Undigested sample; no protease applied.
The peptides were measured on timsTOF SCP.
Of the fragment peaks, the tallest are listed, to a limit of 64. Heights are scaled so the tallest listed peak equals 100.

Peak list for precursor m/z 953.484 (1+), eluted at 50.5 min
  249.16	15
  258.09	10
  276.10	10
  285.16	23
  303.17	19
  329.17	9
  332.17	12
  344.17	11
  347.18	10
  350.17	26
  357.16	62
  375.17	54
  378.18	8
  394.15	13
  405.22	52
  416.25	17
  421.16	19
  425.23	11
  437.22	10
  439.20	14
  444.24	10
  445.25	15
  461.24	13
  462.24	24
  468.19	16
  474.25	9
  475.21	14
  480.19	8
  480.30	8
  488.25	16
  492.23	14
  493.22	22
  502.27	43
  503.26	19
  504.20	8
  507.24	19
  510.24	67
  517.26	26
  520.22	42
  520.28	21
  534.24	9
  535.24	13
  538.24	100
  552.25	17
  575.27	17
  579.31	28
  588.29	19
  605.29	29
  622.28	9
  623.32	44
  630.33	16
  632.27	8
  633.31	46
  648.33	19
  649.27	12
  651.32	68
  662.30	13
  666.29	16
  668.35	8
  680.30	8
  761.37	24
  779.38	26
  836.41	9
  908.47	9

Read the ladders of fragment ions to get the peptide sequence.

The precursor ion (m/z 953.484, charge 1+) has a neutral mass of 952.477 Da.

From a start of water plus a proton (19.018), the y ions read from the C-terminal end:
y 303.17: +284.15 = maybe Q + R; order not shown
y 416.25: +113.08 = L/I
y 579.31: +163.06 = Y
Subtracting the last y ion from MH+: 374.17 = residues left unassigned

In the b series, reading runs from the N-terminus and begins at a proton (1.007):
b 276.10: +275.09 = maybe M(+15.99) + Q; order not shown
b 375.17: +99.07 = V
b 538.24: +163.07 = Y
b 651.32: +113.08 = L/I
b 779.38: +128.06 = Q
b 836.41: +57.03 = G
Delta mass, final b ion to full peptide (MH+ minus water): 99.06 = V

These singly charged ions give only part of the sequence: (275.09 Da)VYLQGV. Read L as L or I.

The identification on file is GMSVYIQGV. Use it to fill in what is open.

275.09: GMS, 275.094 by calculation
Calculated mass 952.469 Da; observed 952.477 Da.

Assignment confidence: very strong, 99%
Fragment ions: 303.17 is y3; 416.25 is y4; 579.31 is y5; 276.10 is b3; 375.17 is b4; 538.24 is b5; 651.32 is b6; 779.38 is b7; 836.41 is b8; 285.16 is y3-H2O; 357.16 is b4-H2O; 520.22 is b5-H2O; 633.31 is b6-H2O; 761.37 is b7-H2O; 347.18 is a4; 510.24 is a5; 623.32 is a6; 332.17 is int(SVY-H2O); 350.17 is int(SVY); 405.22 is int(YIQ); 462.24 is int(YIQG)